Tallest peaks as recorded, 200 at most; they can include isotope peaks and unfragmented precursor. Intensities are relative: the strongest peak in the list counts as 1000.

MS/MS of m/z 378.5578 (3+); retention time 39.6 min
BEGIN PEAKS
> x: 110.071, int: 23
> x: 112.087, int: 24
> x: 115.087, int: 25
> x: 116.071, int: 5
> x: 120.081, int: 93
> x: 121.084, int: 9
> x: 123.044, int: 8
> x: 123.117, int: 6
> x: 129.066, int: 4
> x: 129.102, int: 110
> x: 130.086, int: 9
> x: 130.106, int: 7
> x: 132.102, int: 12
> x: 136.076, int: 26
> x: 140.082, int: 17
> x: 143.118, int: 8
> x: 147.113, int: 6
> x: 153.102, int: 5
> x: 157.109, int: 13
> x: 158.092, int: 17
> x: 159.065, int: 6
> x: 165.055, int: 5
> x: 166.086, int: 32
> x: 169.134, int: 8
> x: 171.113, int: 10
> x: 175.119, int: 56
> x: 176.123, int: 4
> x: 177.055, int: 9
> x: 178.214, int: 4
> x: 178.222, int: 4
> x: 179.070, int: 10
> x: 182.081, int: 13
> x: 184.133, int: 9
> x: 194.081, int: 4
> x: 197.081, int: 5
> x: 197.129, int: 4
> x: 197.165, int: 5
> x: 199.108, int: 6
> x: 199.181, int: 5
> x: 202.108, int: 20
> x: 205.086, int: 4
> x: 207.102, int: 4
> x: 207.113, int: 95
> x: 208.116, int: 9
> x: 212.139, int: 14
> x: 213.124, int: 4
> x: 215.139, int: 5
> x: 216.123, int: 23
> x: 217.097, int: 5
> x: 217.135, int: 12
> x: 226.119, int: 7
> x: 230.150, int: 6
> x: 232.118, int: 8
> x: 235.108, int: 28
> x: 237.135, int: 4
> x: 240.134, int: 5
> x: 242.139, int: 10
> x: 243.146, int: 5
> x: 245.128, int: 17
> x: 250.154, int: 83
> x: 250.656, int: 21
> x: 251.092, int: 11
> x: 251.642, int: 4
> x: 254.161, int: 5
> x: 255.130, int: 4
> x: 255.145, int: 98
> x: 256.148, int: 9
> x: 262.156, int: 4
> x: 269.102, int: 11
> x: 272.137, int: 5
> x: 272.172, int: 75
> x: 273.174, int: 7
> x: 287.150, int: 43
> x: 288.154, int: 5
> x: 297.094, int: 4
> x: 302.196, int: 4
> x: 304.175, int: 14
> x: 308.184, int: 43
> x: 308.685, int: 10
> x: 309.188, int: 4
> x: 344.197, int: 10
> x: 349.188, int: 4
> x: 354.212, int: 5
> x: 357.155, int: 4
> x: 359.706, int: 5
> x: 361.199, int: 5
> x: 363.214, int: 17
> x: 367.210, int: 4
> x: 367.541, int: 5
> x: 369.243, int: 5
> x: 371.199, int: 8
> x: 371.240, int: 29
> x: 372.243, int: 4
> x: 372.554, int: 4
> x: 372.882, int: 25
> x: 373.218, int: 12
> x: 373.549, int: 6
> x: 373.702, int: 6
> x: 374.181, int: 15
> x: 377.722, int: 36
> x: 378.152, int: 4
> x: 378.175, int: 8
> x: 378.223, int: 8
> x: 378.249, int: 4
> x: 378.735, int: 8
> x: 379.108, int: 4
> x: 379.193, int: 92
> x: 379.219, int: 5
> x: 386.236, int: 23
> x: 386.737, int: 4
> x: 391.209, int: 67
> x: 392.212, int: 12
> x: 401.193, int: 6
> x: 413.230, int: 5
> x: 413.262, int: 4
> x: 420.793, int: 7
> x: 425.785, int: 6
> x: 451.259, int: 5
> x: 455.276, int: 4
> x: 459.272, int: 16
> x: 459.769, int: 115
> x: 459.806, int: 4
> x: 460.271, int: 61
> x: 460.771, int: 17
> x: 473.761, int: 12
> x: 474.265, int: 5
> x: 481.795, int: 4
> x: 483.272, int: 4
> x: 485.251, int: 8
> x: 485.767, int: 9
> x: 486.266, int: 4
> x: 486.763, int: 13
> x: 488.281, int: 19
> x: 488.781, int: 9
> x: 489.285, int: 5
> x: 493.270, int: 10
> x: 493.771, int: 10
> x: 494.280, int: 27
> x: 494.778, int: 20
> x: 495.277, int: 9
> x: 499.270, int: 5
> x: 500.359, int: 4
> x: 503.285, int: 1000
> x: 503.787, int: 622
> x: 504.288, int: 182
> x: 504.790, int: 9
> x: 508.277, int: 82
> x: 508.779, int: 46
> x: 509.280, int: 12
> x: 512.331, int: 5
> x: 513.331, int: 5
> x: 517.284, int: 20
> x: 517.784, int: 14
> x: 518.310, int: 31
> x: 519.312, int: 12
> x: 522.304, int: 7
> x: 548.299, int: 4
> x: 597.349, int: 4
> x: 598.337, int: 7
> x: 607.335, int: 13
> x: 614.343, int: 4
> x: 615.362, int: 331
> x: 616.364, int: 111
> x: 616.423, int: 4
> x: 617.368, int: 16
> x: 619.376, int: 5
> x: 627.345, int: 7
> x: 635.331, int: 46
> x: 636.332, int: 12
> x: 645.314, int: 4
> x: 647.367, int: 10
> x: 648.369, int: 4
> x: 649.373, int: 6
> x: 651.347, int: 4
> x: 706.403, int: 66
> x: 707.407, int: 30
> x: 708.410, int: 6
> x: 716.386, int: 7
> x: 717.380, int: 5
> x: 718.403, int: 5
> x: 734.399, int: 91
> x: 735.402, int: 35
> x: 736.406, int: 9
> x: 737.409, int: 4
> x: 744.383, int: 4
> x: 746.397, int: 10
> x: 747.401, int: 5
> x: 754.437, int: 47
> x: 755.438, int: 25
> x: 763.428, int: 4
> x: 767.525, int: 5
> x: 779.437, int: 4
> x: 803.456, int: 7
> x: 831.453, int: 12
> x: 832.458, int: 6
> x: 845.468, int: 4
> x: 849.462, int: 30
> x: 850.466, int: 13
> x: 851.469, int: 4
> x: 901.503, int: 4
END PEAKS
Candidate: KSFRPFVPR
Conf.: confident
Modified residues: none; Formula: C54H84N16O11; Calculated mass: 1132.6505 Da; Share of listed intensity explained: 67%; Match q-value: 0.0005; Protein match: Lipopolysaccharide-binding protein (LBP, P18428); Protein positions: 319-327; Species: Homo sapiens; Precursor neutral mass: 1132.652 Da; Residues the ladder does not order: none
Peak annotations: 112.09 imm(R-NH3), 120.08 imm(F), 121.08 imm(F) isotope, 157.11 y1-H2O, 158.09 y1-NH3, 169.13 internal VP-CO, 175.12 y1, 176.12 y1 isotope, 197.13 internal VP, 199.11 b2-NH3, 207.11 internal SF-CO, 208.12 internal SF-CO isotope, 217.10 internal SF-H2O, 217.14 internal PF-CO, 235.11 internal SF, 245.13 internal PF, 251.64 b4-NH3++, 254.16 y2-H2O, 255.15 y2-NH3, 256.15 y2-NH3 isotope, 272.17 y2, 273.17 y2 isotope, 304.18 internal FR, 308.18 y5++, 308.69 y5++ isotope, 309.19 y5++ 2nd isotope, 344.20 internal PFV, 354.21 y3-NH3, 371.24 y3, 372.24 y3 isotope, 372.55 p-H2O+++, 372.88 p-NH3+++, 373.22 p-NH3+++ isotope, 373.55 p-NH3+++ 2nd isotope, 373.70 b6-NH3++, 386.24 y6++, 386.74 y6++ isotope, 391.21 internal SFR, 392.21 internal SFR isotope, 451.26 y7-NH3++, 459.77 y7++, 460.27 y7++ isotope, 460.77 y7++ 2nd isotope, 494.28 y8-H2O++, 494.78 y8-H2O++ isotope, 495.28 y8-H2O++ 2nd isotope, 503.29 y8++, 503.79 y8++ isotope, 504.29 y8++ 2nd isotope, 504.79 y8++ 3rd isotope, 518.31 y4, 519.31 y4 isotope, 548.30 internal FRPF, 615.36 y5, 616.36 y5 isotope, 617.37 y5 2nd isotope, 746.40 b6-NH3, 747.40 b6-NH3 isotope, 754.44 y6-NH3, 755.44 y6-NH3 isotope, 763.43 b6, 845.47 b7-NH3, 901.50 y7-NH3

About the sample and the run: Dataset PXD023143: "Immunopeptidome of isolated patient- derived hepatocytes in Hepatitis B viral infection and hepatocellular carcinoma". This one is from Homo sapiens. Recorded for this sample: extract: HLA-I bound peptides (immunoprecipitation). Prep note: protease digestion skipped. MS instrument: Orbitrap Fusion Lumos | fragmentation: HCD.